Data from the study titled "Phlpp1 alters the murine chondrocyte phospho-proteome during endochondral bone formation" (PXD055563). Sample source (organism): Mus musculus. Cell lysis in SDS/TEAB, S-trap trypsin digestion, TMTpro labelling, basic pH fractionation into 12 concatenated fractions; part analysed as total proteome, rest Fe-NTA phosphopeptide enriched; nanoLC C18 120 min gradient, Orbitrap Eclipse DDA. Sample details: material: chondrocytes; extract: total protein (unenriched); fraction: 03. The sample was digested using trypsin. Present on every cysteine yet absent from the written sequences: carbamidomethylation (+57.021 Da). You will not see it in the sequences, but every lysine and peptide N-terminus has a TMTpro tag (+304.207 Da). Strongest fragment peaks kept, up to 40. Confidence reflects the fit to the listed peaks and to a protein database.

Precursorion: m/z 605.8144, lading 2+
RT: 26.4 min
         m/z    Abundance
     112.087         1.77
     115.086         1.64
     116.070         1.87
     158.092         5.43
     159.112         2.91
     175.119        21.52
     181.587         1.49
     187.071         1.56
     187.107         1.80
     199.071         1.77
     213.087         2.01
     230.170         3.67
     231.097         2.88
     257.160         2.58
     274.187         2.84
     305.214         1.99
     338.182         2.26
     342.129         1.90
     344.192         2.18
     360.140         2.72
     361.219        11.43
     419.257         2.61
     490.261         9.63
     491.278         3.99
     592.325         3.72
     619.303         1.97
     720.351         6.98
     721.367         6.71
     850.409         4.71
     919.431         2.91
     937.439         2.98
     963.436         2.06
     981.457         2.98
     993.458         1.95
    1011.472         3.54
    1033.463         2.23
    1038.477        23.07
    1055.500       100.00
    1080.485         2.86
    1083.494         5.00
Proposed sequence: GETEESVR
Match probability: 0.99
Mods: only the fixed ones | Theoretical neutral mass: 1209.6162 Da | Intensity explained: 37% | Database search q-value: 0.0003 | Residues the ladder does not order: G1-E2
Ions assigned: {"y(1)": 175.119, "y(3)": 361.219, "y(4)": 490.261, "y(6)": 720.351, "b(4)": 721.367, "y(1)-NH3": 158.092, "b(5)": 850.409, "b(2)": 491.278, "b(3)": 592.325, "b(6)": 937.439, "b(6)-H2O": 919.431, "y(2)": 274.187, "internal-ETE": 360.140, "y(2)-NH3": 257.160, "y(3)-NH3": 344.192, "whole tag": 305.214, "y(5)": 619.303, "internal-ETE-H2O": 342.129, "imm. R-NH3": 112.087}